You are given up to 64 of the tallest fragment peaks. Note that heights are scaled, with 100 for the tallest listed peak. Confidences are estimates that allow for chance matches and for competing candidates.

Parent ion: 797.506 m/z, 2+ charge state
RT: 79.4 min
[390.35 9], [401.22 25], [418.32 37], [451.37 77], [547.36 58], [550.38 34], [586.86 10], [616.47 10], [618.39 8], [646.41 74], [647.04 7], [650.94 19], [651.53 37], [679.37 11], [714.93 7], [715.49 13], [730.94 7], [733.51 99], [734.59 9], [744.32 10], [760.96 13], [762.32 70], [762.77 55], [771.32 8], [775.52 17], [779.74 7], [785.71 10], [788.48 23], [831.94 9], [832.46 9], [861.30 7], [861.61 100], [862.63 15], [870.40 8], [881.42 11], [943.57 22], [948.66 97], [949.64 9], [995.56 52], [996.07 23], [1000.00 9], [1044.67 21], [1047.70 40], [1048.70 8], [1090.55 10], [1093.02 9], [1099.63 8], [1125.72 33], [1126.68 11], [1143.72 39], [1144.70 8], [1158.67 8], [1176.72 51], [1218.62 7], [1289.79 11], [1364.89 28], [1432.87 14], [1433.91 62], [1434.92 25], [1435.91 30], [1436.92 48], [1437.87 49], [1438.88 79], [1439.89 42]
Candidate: (tmtpro)-LEVSPLTVK(tmtpro)
P(correct): 99%
PTMs: a TMTpro tag on the N-terminus and a TMTpro tag on K9
Calculated mass: 1592.9998 Da
Matched intensity: 53%
Cleavages seen: 7 of 8
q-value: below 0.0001
Precursor neutral mass: 1592.997 Da
Interpreted peaks:
[390.35 9] a(1), [401.22 25] unassigned, [418.32 37] b(1), [451.37 77] y(1), [547.36 58] b(2), [550.38 34] y(2), [586.86 10] unassigned, [616.47 10] unassigned, [618.39 8] a(3), [646.41 74] b(3), [647.04 7] unassigned, [650.94 19] unassigned, [651.53 37] y(3), [679.37 11] unassigned, [714.93 7] unassigned, [715.49 13] b(4)-18, [730.94 7] unassigned, [733.51 99] b(4), [734.59 9] b(4) M+1, [744.32 10] unassigned, [760.96 13] unassigned, [762.32 70] unassigned, [762.77 55] unassigned, [771.32 8] unassigned, [775.52 17] unassigned, [779.74 7] unassigned, [785.71 10] unassigned, [788.48 23] precursor-18^2, [831.94 9] unassigned, [832.46 9] unassigned, [861.30 7] unassigned, [861.61 100] y(5), [862.63 15] y(5) M+1, [870.40 8] unassigned, [881.42 11] unassigned, [943.57 22] b(6), [948.66 97] y(6), [949.64 9] y(6) M+1, [995.56 52] unassigned, [996.07 23] unassigned, [1000.00 9] unassigned, [1044.67 21] b(7), [1047.70 40] y(7), [1048.70 8] y(7) M+1, [1090.55 10] unassigned, [1093.02 9] unassigned, [1099.63 8] unassigned, [1125.72 33] b(8)-18, [1126.68 11] b(8)-18 M+1, [1143.72 39] b(8), [1144.70 8] b(8) M+1, [1158.67 8] y(8)-18, [1176.72 51] y(8), [1218.62 7] unassigned, [1289.79 11] unassigned, [1364.89 28] unassigned, [1432.87 14] unassigned, [1433.91 62] unassigned, [1434.92 25] unassigned, [1435.91 30] unassigned, [1436.92 48] unassigned, [1437.87 49] unassigned, [1438.88 79] unassigned, [1439.89 42] unassigned

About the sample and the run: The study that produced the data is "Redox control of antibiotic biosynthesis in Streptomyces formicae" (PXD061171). The sample comes from Streptomyces formicae. The sample: material: whole-cell biomass; medium: SFM agar; time: 5 days growth. Digested with trypsin. These are CID spectra acquired on Orbitrap Eclipse. Low-resolution MS/MS; allow 0.5 m/z on fragment masses.